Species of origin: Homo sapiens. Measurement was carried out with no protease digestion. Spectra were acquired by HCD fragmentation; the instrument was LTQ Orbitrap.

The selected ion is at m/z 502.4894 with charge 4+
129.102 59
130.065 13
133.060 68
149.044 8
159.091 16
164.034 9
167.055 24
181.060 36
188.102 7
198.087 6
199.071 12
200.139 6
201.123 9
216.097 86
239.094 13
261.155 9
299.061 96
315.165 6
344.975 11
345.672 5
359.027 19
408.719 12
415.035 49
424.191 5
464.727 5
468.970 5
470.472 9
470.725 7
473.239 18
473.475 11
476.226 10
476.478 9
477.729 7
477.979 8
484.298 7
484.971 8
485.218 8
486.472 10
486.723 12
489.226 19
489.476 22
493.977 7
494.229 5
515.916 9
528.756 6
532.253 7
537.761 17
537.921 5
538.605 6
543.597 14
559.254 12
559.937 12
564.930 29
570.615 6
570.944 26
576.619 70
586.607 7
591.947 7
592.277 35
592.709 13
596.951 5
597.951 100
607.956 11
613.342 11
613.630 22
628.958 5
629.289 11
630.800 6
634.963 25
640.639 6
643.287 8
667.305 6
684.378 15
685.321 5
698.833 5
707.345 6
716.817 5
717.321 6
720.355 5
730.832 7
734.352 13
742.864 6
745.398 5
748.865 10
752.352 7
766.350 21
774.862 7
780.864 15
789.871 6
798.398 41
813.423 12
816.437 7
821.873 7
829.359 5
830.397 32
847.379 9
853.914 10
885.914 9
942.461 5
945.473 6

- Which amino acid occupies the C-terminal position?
  Asparagine, symbol N.

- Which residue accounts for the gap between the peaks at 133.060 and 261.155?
  The two peaks differ by 128.095; this matches lysine (K), residue mass 128.095.

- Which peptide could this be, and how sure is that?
  SQVM(ox)REWEEAERQAKN
Conf.: 0.99
Not ruled out: nothing close

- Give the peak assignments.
  133.060 is y1 | 159.091 is imm W | 188.102 is a2 | 198.087 is b2-H2O | 199.071 is b2-NH3 | 216.097 is b2 | 261.155 is y2 | 315.165 is b3 | 408.719 is y7++ | 464.727 is y8-NH3++ | 473.239 is y8++ | 484.298 is int RQAK | 515.916 is y12+++ | 528.756 is y9-H2O++ | 532.253 is int VM(ox)RE | 537.761 is y9++ | 559.254 is b13+++ | 564.930 is y13+++ | 597.951 is y14+++ | 630.800 is y10++ | 640.639 is y15+++ | 745.398 is y6 | 816.437 is y7 | 945.473 is y8

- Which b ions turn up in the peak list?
  b2, b3 and b13.